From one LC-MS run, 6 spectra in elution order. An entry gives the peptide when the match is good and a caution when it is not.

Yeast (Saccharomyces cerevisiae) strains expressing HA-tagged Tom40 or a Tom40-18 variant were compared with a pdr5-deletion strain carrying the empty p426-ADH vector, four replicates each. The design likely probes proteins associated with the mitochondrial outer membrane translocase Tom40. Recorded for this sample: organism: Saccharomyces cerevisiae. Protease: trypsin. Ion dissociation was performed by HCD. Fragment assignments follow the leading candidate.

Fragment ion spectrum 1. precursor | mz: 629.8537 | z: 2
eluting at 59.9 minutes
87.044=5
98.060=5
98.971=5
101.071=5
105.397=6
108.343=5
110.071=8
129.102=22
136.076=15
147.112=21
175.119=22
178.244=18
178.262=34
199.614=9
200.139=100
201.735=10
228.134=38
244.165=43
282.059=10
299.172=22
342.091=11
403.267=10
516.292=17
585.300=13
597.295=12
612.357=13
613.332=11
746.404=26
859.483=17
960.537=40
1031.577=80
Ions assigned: 147.112 -> y1, 403.267 -> y3, 746.404 -> y6, 859.483 -> y7, 960.537 -> y8, 1031.577 -> y9, 516.292 -> y9++, 228.134 -> b2, 299.172 -> b3, 129.102 -> y1-H2O, 200.139 -> a2, 101.071 -> immonium Q
Match: NIATIDVEQKK (99%)

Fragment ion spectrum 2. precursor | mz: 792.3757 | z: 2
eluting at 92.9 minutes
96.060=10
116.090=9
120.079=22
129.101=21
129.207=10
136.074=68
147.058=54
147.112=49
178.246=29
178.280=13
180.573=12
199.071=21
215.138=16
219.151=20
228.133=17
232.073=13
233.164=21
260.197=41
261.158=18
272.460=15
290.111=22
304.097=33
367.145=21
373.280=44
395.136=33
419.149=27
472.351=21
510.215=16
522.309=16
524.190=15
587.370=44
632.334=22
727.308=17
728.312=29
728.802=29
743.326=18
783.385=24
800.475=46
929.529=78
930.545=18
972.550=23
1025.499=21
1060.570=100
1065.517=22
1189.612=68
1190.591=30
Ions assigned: 147.112 -> y1, 260.197 -> y2, 373.280 -> y3, 472.351 -> y4, 587.370 -> y5, 800.475 -> y7, 929.529 -> y8, 1060.570 -> y9, 1189.612 -> y10, 395.136 -> b3, 524.190 -> b4, 129.101 -> y1-H2O, 367.145 -> a3, 783.385 -> precursor-H2O++, 232.073 -> internal GC[+71.0371], 304.097 -> internal C[+71.0371]E, 136.074 -> immonium Y
Match: YGC[+71.0371]EMENVDVLLK (90%)

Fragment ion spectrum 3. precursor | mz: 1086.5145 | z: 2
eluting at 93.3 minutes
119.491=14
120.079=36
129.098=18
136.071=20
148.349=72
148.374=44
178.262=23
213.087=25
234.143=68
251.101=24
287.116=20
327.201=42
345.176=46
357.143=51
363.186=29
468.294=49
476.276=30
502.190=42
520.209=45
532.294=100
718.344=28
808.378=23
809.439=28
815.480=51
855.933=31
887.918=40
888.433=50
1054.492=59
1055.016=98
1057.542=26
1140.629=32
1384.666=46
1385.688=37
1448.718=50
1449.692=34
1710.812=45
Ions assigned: 234.143 -> y2, 363.186 -> y3, 476.276 -> y4, 1057.542 -> y9, 887.918 -> y15++, 251.101 -> b2, 345.176 -> y3-H2O, 855.933 -> y15-CH4SO++, 327.201 -> internal PTK, 120.079 -> immonium F
Match: YSFPTKDEFFTSM(+15.99)VLESK (90%)

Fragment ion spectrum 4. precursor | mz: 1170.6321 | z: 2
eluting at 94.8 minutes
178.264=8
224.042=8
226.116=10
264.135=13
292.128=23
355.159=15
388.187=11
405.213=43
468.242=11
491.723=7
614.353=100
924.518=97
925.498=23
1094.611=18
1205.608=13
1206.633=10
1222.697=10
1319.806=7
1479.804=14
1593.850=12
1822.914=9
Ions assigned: 614.353 -> y5, 924.518 -> y8, 1094.611 -> y10, 1222.697 -> y11, 1479.804 -> y14, 1593.850 -> y15, 292.128 -> b2, 405.213 -> b3, 388.187 -> b3-NH3, 264.135 -> a2, 226.116 -> internal PQ, 355.159 -> internal PQE, 468.242 -> internal PQEL
Match: QYLITQNGSIQGLPNVPQELK (90%)

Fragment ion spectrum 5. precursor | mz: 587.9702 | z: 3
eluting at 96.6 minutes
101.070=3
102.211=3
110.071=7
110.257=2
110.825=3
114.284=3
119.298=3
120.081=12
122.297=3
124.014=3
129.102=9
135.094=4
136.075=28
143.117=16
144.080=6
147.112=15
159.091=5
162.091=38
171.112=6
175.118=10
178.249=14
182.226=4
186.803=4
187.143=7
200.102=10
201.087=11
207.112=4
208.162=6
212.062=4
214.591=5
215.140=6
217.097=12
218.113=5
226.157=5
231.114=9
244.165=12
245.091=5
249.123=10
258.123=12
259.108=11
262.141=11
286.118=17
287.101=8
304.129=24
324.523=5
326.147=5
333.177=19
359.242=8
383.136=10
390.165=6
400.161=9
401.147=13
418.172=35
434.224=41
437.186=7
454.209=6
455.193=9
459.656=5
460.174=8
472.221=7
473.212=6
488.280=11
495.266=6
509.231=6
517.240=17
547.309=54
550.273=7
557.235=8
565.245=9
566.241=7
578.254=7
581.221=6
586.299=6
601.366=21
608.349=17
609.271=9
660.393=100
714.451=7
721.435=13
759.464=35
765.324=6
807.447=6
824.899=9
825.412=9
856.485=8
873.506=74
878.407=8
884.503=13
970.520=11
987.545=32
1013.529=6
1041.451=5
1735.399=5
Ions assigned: 147.112 -> y1, 244.165 -> y2, 495.266 -> y4, 608.349 -> y5, 721.435 -> y6, 884.503 -> y7, 1013.529 -> y8, 824.899 -> y14++, 550.273 -> y14+++, 586.299 -> b6, 878.407 -> b8, 1041.451 -> b9, 129.102 -> y1-H2O, 110.071 -> immonium H, 120.081 -> immonium F, 136.075 -> immonium Y
Match: IPGGNFYEYLINHPK (90%)

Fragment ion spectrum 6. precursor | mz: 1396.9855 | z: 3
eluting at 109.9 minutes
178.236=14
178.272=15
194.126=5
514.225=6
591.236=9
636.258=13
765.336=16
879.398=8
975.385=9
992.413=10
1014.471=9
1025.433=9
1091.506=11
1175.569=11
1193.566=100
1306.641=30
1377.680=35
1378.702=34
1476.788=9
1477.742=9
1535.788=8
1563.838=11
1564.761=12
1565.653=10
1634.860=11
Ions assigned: 765.336 -> y7, 1193.566 -> y11, 1306.641 -> y12, 1377.680 -> y13, 1634.860 -> y16, 992.413 -> b8, 1091.506 -> b9, 1175.569 -> y11-H2O, 975.385 -> b8-NH3
Match: SSNLC[+71.0371]C[+71.0371]EIVEYSAPDETAVC[+71.0371]NLASVALPAFIETSEDGK (60%)